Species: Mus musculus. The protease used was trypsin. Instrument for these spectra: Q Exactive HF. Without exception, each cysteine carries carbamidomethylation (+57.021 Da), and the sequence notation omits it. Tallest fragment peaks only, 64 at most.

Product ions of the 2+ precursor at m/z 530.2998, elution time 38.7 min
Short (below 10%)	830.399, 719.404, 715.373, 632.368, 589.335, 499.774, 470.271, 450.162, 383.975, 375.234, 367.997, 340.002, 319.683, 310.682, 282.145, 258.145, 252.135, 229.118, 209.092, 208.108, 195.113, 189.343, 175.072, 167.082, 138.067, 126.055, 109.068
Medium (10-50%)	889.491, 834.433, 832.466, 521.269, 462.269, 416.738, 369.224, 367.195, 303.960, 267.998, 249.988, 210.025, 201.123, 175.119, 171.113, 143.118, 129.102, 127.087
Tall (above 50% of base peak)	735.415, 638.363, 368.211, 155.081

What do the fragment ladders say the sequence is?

From precursor m/z 530.2998 and charge 2+, the neutral mass comes to 1058.585 Da.

The y ions, taken from the C-terminus, build up from water plus a proton (19.018):
y1 175.119: +156.101 = R
y3 369.224: +194.105 = tentatively P + P
y4 470.271: +101.047 = T
y6 638.363: +168.092 = a gap that could be A + P
y7 735.415: +97.052 = P
y8 832.466: +97.051 = P
y9 889.491: +57.025 = G
Step from the final y ion to the whole peptide (MH+): 170.10 = a gap that could be A + V, or G + L/I

That gives <170.10>GPP<168.092>T<194.105>R; these steps do not settle the rest.

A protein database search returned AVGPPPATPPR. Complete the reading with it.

AV weighs 170.106, for the gap of 170.10.
PA weighs 168.090, for the gap of 168.092.
PP weighs 194.106, for the gap of 194.105.
Whole peptide: calculated 1058.587 Da, measured 1058.585.

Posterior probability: 99%
Fragment ions: 735.415 -> y7 | 155.081 -> int GP | 638.363 -> y6 | 368.211 -> y7^2 | 416.738 -> y8^2 | 143.118 -> a2 | 367.195 -> int PPAT | 127.087 -> int GP-28 | 889.491 -> y9 | 175.119 -> y1 | 171.113 -> b2 | 832.466 -> y8 | 369.224 -> y3 | 252.135 -> int GPP | 319.683 -> y6^2 | 195.113 -> int PP | 470.271 -> y4 | 310.682 -> y6-18^2